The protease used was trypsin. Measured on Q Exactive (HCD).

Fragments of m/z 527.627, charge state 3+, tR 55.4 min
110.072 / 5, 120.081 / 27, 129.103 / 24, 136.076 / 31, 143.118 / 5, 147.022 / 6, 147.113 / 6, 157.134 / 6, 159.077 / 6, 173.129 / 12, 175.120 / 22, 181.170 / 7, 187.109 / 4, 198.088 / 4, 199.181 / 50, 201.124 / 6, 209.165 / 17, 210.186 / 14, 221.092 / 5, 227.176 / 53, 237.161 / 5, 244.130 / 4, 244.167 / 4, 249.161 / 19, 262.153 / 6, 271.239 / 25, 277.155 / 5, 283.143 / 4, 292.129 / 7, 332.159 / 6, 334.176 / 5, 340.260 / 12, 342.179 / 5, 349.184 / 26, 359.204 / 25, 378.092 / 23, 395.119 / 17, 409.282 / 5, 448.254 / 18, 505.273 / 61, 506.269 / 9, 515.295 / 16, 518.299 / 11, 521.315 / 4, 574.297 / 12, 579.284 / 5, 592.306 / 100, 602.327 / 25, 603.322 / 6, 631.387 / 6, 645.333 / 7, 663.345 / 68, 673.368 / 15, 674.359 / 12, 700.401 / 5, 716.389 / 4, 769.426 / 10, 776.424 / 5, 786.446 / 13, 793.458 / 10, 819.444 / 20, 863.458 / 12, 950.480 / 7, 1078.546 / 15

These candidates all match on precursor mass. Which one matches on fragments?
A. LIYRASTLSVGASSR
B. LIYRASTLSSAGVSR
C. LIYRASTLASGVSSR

Pick C, LIYRASTLASGVSSR.

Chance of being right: 0.99
Marked peaks: 136.08 imm. Y, 159.08 internal AS, 175.12 y1, 187.11 internal VS, 199.18 a2, 209.17 b2-18, 227.18 b2, 244.13 internal SGV, 249.16 internal IY-28, 262.15 y2, 277.16 internal IY, 332.16 y3-17, 349.18 y3, 448.25 y4, 505.27 y5, 574.30 y6-18, 592.31 y6, 645.33 y7-18, 663.35 y7, 776.42 y8